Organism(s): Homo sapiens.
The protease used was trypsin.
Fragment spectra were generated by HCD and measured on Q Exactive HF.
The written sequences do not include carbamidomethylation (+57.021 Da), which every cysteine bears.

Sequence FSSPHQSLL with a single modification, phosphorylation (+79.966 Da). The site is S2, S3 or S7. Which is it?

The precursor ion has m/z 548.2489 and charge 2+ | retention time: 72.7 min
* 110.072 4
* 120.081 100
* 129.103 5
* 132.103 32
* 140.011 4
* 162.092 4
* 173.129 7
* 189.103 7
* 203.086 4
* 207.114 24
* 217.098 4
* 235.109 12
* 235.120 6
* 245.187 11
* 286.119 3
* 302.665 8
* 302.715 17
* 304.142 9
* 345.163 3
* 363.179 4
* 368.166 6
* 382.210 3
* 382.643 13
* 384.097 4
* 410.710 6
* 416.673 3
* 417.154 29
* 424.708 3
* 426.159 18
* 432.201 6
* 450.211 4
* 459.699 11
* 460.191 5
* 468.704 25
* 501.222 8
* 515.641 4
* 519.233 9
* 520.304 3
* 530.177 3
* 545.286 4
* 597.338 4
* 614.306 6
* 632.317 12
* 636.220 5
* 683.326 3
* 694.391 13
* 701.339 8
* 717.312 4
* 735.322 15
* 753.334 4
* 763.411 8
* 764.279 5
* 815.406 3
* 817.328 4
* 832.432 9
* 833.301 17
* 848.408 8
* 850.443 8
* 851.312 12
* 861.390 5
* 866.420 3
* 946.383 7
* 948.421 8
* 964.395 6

The modification is on S3: FSS(+79.97)PHQSLL. Evidence: b2 at 235.109 and y7 at 861.390. Fits S3. Does not fit S2. The evidence from b6^2+ at 382.643, y6 at 694.391 and b6 at 764.279 fits S3 and not S7.

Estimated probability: 99%
Peak labels:
132.10: y1
245.19: y2
597.34: y5
694.39: y6
861.39: y7
948.42: y8
235.11: b2
636.22: b5
764.28: b6
382.64: b6^2+
851.31: b7
426.16: b7^2+
964.40: b8
763.41: y7-98
382.21: y7-98^2+
850.44: y8-98
217.10: b2-18
384.10: b3-18
753.33: b7-98
833.30: b7-18
417.15: b7-18^2+
866.42: b8-98
946.38: b8-18
207.11: a2
235.12: internal-PH
363.18: internal-PHQ
450.21: internal-PHQS
530.18: internal-S(+79.97)PHQ
110.07: imm H
120.08: imm F